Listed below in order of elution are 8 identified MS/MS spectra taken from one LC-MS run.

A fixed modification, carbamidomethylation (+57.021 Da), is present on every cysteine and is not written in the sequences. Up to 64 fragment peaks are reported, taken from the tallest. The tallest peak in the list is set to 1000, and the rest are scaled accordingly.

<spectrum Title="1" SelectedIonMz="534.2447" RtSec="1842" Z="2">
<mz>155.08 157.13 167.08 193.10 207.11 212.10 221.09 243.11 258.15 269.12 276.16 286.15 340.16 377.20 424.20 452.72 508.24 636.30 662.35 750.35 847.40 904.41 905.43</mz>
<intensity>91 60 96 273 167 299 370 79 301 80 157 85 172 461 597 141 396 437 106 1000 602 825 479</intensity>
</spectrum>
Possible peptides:
1. YGPNQMTEK 0.99
PTMs: none
Chemical formula: C45H70N12O16S
Bond coverage: 7 of 8
From protein: P-type sodium-transporting ATPase4 (THAPSDRAFT_34487, B8C1L0)
Order not fixed by the main ion series: E8-K9
Explained peaks: {"155.08": "int GP", "193.10": "a_2", "212.10": "int PN", "221.09": "b_2", "243.11": "int NQ", "258.15": "y_2-H2O", "269.12": "int GPN", "276.16": "y_2", "340.16": "int PNQ", "377.20": "y_3", "424.20": "y_7++", "452.72": "y_8++", "508.24": "y_4", "636.30": "y_5", "750.35": "y_6", "847.40": "y_7"}

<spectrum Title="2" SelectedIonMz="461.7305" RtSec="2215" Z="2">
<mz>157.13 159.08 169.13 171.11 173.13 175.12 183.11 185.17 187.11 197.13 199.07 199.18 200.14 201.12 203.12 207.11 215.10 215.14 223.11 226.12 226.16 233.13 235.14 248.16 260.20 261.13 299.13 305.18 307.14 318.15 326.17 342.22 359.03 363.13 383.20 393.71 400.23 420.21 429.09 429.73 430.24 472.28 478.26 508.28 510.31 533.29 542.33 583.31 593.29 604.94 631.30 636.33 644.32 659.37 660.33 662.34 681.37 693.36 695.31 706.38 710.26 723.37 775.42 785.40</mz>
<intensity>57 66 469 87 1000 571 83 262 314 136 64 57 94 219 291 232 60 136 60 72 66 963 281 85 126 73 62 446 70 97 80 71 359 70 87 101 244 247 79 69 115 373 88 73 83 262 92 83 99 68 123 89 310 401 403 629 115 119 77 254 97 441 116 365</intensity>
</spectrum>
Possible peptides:
1. M[Oxidation]IEIDGTK 0.99
PTMs: oxidation on M1
Chemical formula: C38H67N9O15S
Bond coverage: 6 of 7
From protein: phosphopyruvate hydratase (ENO2, B8C355)
Order not fixed by the main ion series: T7-K8
Explained peaks: {"197.13": "b_2-CH4SO", "233.13": "a_2", "248.16": "y_2", "261.13": "b_2", "305.18": "y_3", "326.17": "b_3-CH4SO", "420.21": "y_4", "429.73": "parent-CH4SO++", "533.29": "y_5", "644.32": "y_6-H2O", "662.34": "y_6", "775.42": "y_7"}

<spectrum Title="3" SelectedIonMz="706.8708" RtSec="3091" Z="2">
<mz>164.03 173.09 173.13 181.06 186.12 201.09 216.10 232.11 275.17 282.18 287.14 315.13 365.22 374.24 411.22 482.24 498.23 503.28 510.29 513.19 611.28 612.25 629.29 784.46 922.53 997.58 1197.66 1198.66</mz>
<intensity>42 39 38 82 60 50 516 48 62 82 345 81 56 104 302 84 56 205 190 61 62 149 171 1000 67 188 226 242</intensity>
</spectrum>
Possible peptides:
1. SQAENVPAIEVQK 0.99
PTMs: none
Chemical formula: C60H101N17O22
Bond coverage: 7 of 12
From protein: Uncharacterized protein (THAPSDRAFT_6089, B8C5I7)
Order not fixed by the main ion series: S1-Q2, N5-V6, P7-I9, Q12-K13
Explained peaks: {"173.09": "int AE-CO", "201.09": "int AE", "216.10": "b_2", "275.17": "y_2", "282.18": "int PAI", "287.14": "b_3", "315.13": "int AEN", "374.24": "y_3", "411.22": "int PAIE", "503.28": "y_4", "510.29": "int PAIEV", "513.19": "b_5-NH3", "611.28": "b_6-H2O", "612.25": "b_6-NH3", "629.29": "b_6", "784.46": "y_7", "997.58": "y_9", "1197.66": "y_11", "1198.66": "y_11 isotope"}

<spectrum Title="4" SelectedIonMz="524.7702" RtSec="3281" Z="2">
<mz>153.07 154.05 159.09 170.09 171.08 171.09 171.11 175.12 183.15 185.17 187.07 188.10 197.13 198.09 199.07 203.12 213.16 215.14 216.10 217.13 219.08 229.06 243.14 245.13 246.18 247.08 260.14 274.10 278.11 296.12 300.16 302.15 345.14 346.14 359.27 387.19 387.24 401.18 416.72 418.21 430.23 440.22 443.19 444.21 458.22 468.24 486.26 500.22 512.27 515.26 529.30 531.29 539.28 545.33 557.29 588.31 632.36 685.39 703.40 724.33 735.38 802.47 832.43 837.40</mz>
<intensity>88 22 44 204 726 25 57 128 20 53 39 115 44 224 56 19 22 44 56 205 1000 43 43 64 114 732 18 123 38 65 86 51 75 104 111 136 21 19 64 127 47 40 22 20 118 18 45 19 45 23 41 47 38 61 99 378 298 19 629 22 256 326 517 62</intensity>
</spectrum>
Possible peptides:
1. DMVASGELVK 0.99
PTMs: none
Chemical formula: C44H77N11O16S
Bond coverage: 6 of 9
Order not fixed by the main ion series: D1-M2, G6-E7, V9-K10
Explained peaks: {"171.11": "int VA", "185.17": "int LV-CO", "187.07": "int GE", "198.09": "int ASG-H2O", "213.16": "int LV", "215.14": "int EL-CO", "216.10": "int ASG", "219.08": "a_2", "229.06": "b_2-H2O", "243.14": "int EL", "246.18": "y_2", "247.08": "b_2", "274.10": "int SGE", "300.16": "int GEL", "302.15": "int MVA", "345.14": "int ASGE", "346.14": "b_3", "359.27": "y_3", "387.19": "int SGEL", "545.33": "y_5", "632.36": "y_6", "685.39": "y_7-H2O", "703.40": "y_7", "802.47": "y_8"}

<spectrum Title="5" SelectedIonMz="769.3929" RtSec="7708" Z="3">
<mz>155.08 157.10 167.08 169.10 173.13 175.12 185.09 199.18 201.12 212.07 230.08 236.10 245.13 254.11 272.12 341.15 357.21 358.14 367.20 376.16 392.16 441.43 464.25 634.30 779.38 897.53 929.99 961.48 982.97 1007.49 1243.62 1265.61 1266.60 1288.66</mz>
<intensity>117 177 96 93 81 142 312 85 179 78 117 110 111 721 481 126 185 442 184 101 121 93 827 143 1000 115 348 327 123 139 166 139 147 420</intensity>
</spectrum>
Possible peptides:
1. SPSLPFM[Oxidation]NKPALLDPSMPGYK 0.90
PTMs: oxidation on M7
Chemical formula: C105H164N24O30S2
Bond coverage: 8 of 20
From protein: Fucoxanthin chl a/c light-harvesting protein (Lhcr7, B8BYV4)
Order not fixed by the main ion series: S1-P2, P5-K9, P10-L12, L13-D14, P15-M17, G19-K21
Explained peaks: {"155.08": "int PG", "157.10": "a_2", "167.08": "b_2-H2O", "169.10": "int PA", "173.13": "int SL-CO", "185.09": "b_2", "201.12": "int SL", "245.13": "int PF", "254.11": "b_3-H2O", "272.12": "b_3", "367.20": "y_3", "392.16": "int PFM[Oxidation]", "464.25": "y_4", "634.30": "int PFM[Oxidation]NK", "779.38": "y_7", "961.48": "y_17++", "1007.49": "y_9", "1288.66": "y_12"}

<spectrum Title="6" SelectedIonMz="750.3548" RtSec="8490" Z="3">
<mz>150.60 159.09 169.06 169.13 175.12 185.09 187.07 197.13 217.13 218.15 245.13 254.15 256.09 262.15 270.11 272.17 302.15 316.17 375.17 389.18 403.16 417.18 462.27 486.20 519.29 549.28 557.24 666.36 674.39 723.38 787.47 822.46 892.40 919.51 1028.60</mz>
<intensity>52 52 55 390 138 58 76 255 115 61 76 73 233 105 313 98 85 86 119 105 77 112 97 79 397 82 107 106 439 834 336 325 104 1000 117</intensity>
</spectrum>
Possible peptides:
1. EGSFPGDFSATSFPVGFGPFAK 0.90
PTMs: none
Chemical formula: C107H145N23O31
Bond coverage: 8 of 21
From protein: Fucoxanthin chl a/c light-harvesting protein, major type (Lhcf10, B5YM25)
Order not fixed by the main ion series: E1-G2, S3-F13, P19-F20, A21-K22
Explained peaks: {"169.06": "b_2-H2O", "169.13": "int PV-CO", "187.07": "b_2", "197.13": "int PV", "217.13": "int FP-CO", "218.15": "y_2", "245.13": "int FP", "254.15": "int PVG", "256.09": "b_3-H2O", "270.11": "int PGD", "302.15": "int FPG", "316.17": "int PFA", "389.18": "int GSFP", "403.16": "b_4-H2O", "417.18": "int FPGD", "462.27": "y_4", "519.29": "y_5", "557.24": "b_6-H2O", "666.36": "y_6", "723.38": "y_7", "822.46": "y_8", "919.51": "y_9"}

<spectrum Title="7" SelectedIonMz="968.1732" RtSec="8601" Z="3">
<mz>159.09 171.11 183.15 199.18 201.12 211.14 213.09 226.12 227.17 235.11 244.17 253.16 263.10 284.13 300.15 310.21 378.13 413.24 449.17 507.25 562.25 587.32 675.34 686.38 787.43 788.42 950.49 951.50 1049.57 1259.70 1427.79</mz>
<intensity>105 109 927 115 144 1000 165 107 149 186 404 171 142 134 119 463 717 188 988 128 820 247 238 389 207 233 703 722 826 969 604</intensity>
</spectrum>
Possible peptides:
1. DFDAILLETTGLADPAPIVYTVQTNPK 0.99
PTMs: none
Chemical formula: C132H208N30O43
Bond coverage: 14 of 26
From protein: CobW C-terminal domain-containing protein (THAPSDRAFT_39666, B8BVJ4)
Order not fixed by the main ion series: D1-F2, E8-D14, P15-A16, P17-I18, Q23-N25, P26-K27
Explained peaks: {"171.11": "int GL", "183.15": "int PI-CO", "199.18": "int IL-CO", "201.12": "int TV", "211.14": "int PI", "213.09": "int DP", "227.17": "int IL", "235.11": "a_2", "244.17": "y_2", "263.10": "b_2", "284.13": "int ADP", "300.15": "int DAI", "310.21": "int PIV", "378.13": "b_3", "413.24": "int DAIL", "449.17": "b_4", "562.25": "b_5", "587.32": "y_5", "675.34": "b_6", "686.38": "y_6", "787.43": "y_7", "788.42": "b_7", "950.49": "y_8", "951.50": "y_8 isotope", "1049.57": "y_9", "1259.70": "y_11", "1427.79": "y_13"}

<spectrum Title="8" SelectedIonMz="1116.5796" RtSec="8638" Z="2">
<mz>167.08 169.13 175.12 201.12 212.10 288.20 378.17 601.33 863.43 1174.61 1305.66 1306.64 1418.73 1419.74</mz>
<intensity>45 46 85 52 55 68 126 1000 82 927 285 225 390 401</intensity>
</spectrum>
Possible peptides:
1. LSLDGNTILMPTIFDPSELR 0.90
PTMs: none
Chemical formula: C99H162N24O32S
Bond coverage: 8 of 19
From protein: Acetyl-coa carboxylase (ACC, B5YMF5)
Order not fixed by the main ion series: L1-S2, L3-I8, P11-I13, F14-D15, P16-E18
Explained peaks: {"175.12": "y_1", "201.12": "b_2", "288.20": "y_2", "601.33": "y_5", "863.43": "y_7", "1174.61": "y_10", "1305.66": "y_11", "1418.73": "y_12", "1419.74": "y_12 isotope"}

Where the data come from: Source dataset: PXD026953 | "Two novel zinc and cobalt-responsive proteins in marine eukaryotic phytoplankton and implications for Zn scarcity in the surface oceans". Conditions of this sample: organism: Thalassiosira pseudonana; strain: CCMP1335; material: whole cells; treatment: cobalt added (no zinc); time: log phase; medium: EDTA-buffered trace metal seawater medium. Digestion of the proteins employed trypsin. Instrument of acquisition: Q Exactive.